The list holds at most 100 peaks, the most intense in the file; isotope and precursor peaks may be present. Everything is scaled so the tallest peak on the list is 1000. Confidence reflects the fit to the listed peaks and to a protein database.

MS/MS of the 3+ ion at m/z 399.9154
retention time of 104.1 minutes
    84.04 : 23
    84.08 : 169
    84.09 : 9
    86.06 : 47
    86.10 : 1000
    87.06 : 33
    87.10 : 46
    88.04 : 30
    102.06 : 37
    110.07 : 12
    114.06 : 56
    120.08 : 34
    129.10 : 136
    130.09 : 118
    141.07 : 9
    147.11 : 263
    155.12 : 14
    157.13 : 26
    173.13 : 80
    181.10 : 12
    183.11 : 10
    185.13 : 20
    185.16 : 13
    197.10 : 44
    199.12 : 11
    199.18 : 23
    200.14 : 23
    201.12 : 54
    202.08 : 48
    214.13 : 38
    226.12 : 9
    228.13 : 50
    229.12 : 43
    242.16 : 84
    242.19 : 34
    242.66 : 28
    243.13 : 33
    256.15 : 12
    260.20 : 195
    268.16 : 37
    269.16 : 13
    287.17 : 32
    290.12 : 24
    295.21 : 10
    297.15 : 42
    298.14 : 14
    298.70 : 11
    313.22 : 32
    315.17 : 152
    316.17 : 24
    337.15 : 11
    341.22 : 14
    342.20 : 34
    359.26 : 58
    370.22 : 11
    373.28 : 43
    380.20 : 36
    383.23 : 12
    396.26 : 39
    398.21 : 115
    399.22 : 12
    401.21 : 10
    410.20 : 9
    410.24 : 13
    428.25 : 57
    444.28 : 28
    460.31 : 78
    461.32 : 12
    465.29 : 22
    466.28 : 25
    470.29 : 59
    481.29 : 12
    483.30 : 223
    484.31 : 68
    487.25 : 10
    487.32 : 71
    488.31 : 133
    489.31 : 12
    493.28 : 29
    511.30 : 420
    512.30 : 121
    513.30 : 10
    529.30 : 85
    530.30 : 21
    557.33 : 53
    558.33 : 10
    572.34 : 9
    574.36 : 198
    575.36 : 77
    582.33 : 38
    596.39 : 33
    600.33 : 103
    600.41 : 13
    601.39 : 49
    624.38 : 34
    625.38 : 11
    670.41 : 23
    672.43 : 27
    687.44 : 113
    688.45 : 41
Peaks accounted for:
147.11 y1 +K
260.20 y2 +I
373.28 y3 +L
460.31 y4 +S
574.36 y5 +N
687.44 y6 +I
444.28 y8^2 +SL
214.13 b2 +GR
398.21 b4 +PS
511.30 b5 +L
256.15 b5^2
624.38 b6 +I
129.10 y1-18
130.09 y1-17
242.19 y2-18
557.33 y5-17
670.41 y6-17
197.10 b2-17
380.20 b4-18
493.28 b5-18
370.22 a4
483.30 a5
596.39 a6
173.13 int SL-28
183.11 int SL-18
200.14 int IN-28
201.12 int SL
202.08 int NS
228.13 int IN
297.15 int INS-18
315.17 int INS
341.22 int LIN
428.25 int SLIN
84.08 imm K-17
86.10 imm L/I
87.06 imm N
87.10 imm L/I M+1
316.17 int INS M+1
399.22 b4 M+1
461.32 y4 M+1
484.31 a5 M+1
512.30 b5 M+1
513.30 b5 M+2
558.33 y5-17 M+1
575.36 y5 M+1
625.38 b6 M+1
688.45 y6 M+1
Likeliest peptide: GRPSLINSLIK
Est. probability: 99%
Other possibilities: -
PTMs: none
Precursor error: +0.2 ppm
Explained intensity: 73%
Cleavages seen: 9 of 10
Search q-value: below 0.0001
Order not fixed by the main ion series: G1-R2

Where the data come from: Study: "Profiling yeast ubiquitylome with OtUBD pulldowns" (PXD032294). The material is from Saccharomyces cerevisiae. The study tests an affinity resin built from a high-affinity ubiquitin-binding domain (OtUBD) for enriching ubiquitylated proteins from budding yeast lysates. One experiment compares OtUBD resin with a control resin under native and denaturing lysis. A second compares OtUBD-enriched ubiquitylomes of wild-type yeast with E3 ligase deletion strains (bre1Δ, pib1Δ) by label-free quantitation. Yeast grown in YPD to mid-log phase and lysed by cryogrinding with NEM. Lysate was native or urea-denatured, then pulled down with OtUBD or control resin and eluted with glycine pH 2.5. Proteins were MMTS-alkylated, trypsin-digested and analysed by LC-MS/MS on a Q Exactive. Recorded for this sample: material: whole cell lysate, affinity pulldown eluate; medium: YPD; time: mid-exponential phase. Digestion protease: trypsin. Spectra from Q Exactive.